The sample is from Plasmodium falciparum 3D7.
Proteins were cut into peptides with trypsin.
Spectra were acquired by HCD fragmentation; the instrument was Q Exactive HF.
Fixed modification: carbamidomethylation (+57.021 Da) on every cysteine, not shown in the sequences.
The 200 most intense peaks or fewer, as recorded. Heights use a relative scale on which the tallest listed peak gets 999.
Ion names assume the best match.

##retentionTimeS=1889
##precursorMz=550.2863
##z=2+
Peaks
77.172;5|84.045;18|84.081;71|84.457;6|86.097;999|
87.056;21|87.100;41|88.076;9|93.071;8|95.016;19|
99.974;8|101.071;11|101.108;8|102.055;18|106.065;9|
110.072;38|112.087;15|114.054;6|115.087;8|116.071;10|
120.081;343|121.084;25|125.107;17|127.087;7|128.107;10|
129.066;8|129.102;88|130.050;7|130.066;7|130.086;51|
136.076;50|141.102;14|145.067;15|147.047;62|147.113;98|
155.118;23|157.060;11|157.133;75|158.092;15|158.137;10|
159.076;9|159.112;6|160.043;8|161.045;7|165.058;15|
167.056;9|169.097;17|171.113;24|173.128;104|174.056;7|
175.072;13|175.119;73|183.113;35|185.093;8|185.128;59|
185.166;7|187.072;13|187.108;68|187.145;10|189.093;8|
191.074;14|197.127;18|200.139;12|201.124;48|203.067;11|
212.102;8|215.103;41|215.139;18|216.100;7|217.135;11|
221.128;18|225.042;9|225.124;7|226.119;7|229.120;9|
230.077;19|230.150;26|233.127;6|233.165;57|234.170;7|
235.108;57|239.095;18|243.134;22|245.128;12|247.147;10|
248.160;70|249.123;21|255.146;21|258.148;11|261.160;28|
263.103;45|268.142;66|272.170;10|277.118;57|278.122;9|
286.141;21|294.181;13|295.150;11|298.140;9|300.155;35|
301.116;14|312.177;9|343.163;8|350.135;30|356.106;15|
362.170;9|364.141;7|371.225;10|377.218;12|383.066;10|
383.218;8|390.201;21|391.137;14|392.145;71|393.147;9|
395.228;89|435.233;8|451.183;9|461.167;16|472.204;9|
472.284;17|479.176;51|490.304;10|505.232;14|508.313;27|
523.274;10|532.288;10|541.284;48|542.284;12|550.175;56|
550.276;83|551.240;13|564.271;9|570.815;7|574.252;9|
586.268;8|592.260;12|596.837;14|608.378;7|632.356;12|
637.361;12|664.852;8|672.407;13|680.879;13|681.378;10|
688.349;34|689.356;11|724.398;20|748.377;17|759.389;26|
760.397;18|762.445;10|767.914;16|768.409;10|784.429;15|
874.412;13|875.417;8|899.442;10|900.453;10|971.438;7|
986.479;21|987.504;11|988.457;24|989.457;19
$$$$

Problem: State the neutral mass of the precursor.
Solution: Neutral mass: 1098.558 Da; formula: (m/z − 1.00728) × 2.

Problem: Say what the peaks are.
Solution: imm E-H2O at 84.045, imm K-NH3 at 84.081, imm L/I at 86.097, imm L/I 13C at 87.100, imm K at 101.108, imm E at 102.055, imm F at 120.081, imm F 13C at 121.084, y1-H2O at 129.102, y1-NH3 at 130.086, y1 at 147.113, a2 at 173.128, SD-CO internal at 175.072, b2-H2O at 183.113, b2 at 201.124, SD internal at 203.067, EI-CO internal at 215.139, FT-CO internal at 221.128, EI-H2O internal at 225.124, y2-H2O at 230.150, IF-CO internal at 233.165, IF-CO internal 13C at 234.170, DF-CO internal at 235.108, EI internal at 243.134, y2 at 248.160, FT internal at 249.123, IF internal at 261.160, DF internal at 263.103, FE internal at 277.118, FE internal 13C at 278.122, b3-H2O at 298.140, SDF internal at 350.135, y3-H2O at 377.218, FEI internal at 390.201, DFE internal at 392.145, DFE internal 13C at 393.147, y3 at 395.228, SDFE internal at 479.176, y4-H2O at 490.304, DFEI internal at 505.232, y4 at 508.313, p-H2O(2+) at 541.284, b5-H2O at 574.252, b5 at 592.260, y5 at 637.361, y6 at 784.429, y7 at 899.442, y7 13C at 900.453, y8 at 986.479

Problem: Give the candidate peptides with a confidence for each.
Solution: LSDFEIFTK, firm

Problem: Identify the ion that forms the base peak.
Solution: Peak m/z 86.097 -> imm L/I: the immonium ion of leucine or isoleucine.

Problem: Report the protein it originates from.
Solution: Uncharacterized protein (PF3D7_1426800, Q8ILJ6), residues 23 to 31.